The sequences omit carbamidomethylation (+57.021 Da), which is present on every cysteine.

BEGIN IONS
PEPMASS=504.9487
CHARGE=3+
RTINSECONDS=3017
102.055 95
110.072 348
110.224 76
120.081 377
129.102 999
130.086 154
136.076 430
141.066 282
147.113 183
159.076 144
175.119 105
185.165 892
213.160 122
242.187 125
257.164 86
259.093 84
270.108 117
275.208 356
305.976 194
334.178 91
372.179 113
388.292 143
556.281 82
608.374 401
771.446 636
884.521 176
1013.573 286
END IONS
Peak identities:
mz,ion
102.055,E immonium
129.102,y1-H2O
130.086,y1-NH3
136.076,Y immonium
141.066,internal-GT-H2O
147.113,y1
159.076,internal-GT
185.165,a2
213.160,b2
242.187,a3
259.093,internal-EE
275.208,y2
334.178,internal-LYG
372.179,internal-EEL
388.292,y3
608.374,y5
771.446,y6
884.521,y7
1013.573,y8
What it could be:
1. VLGTEELYGYLKK - almost certain, 99%
Chemical formula: C71H113N15O21
Calculated mass: 1511.8235 Da
Explained intensity: 80%
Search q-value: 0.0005
From protein: Casein kinase II subunit alpha' (CSNK2A2, P19784)
Protein positions: 249-261
Protein's organism: Homo sapiens
Stretches of unproven order: V1-L2, G3-E5, G9-Y10

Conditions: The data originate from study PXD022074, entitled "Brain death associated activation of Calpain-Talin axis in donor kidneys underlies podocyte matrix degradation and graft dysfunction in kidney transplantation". Sample source (organism): Homo sapiens. Sample details: run type: fraction series; material: kidney cortex biopsy, pooled; fraction: gel slice 16. Proteins were digested with trypsin. Instrument used: Q Exactive HF.